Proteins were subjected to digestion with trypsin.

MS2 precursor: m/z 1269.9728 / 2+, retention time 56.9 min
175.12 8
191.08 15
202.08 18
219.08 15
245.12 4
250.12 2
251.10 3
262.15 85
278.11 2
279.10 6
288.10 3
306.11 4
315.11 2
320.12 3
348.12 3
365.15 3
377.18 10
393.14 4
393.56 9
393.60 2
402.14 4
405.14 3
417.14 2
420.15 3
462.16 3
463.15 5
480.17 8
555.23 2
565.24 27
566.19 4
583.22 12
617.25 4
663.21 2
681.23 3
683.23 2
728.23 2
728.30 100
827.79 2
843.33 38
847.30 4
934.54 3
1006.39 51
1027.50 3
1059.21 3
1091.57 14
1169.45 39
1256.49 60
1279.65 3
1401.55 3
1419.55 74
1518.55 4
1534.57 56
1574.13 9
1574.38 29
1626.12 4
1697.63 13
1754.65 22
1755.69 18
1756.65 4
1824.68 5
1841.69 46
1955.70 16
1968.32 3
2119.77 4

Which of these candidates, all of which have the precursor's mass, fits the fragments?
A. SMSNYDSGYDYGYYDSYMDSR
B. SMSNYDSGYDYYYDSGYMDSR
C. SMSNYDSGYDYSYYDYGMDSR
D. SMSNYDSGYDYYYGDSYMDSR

C, sequence SMSNYDSGYDYSYYDYGMDSR. Matched fragment ions of the b and y series: 14 for A, 15 for B, 19 for C and 14 for D.

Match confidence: 99%
Matched peaks:
y1 +R: 175.12
y2 +S: 262.15
y3 +D: 377.18
y5 +GM: 565.24
y6 +Y: 728.30
y7 +D: 843.33
y8 +Y: 1006.39
y9 +Y: 1169.45
y10 +S: 1256.49
y11 +Y: 1419.55
y12 +D: 1534.57
y13 +Y: 1697.63
y14 +G: 1754.65
y15 +S: 1841.69
y17 +YD: 2119.77
b2 +SM: 219.08
b3 +S: 306.11
b4 +N: 420.15
b5 +Y: 583.22
y2-NH3: 245.12
y11-H2O: 1401.55
y15-NH3: 1824.68
b3-H2O: 288.10
b4-H2O: 402.14
b5-NH3: 566.19
b6-NH3: 681.23
a2: 191.08
a3: 278.11
internal SN: 202.08
internal YS: 251.10
internal YD: 279.10
internal SNY: 365.15
internal NYD: 393.14
internal SNYD: 480.17